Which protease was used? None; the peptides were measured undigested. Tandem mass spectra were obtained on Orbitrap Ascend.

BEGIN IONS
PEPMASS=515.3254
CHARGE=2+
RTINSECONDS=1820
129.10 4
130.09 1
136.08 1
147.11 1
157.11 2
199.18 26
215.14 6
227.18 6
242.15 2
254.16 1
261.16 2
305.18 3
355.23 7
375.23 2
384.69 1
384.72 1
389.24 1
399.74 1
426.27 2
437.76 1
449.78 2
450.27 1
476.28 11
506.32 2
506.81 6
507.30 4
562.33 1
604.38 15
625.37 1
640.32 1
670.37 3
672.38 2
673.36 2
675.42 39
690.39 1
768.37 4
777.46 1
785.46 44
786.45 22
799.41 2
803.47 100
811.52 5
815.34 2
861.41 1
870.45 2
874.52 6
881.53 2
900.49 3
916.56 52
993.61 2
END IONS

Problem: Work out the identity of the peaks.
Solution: 375.23 = y3 +RSL, 476.28 = y4 +T, 604.38 = y5 +K, 675.42 = y6 +A, 803.47 = y7 +Q, 916.56 = y8 +I, 227.18 = b2 +II, 355.23 = b3 +Q, 426.27 = b4 +A, 811.52 = b7 +KTR, 449.78 = b8^2 +S, 785.46 = y7-H2O, 786.45 = y7-NH3, 450.27 = y8-NH3^2, 881.53 = b8-NH3, 199.18 = a2, 506.32 = parent-H2O^2, 506.81 = parent-NH3^2, 242.15 = int(IQ)

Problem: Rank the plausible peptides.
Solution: IIQAKTRSL, 99%

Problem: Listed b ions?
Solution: b2, b3, b4, b7 and b8.

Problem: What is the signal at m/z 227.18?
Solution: The ion b2 gives the peak at m/z 227.18; it corresponds to the first 2 residues (II), charge 1+.

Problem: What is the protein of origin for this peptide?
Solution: Kinesin-like protein KIF13B (KIF13B, Q9NQT8), residues 970 to 978.

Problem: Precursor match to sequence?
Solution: m/z calculated: 515.3244. Resulting error: +2.0 ppm.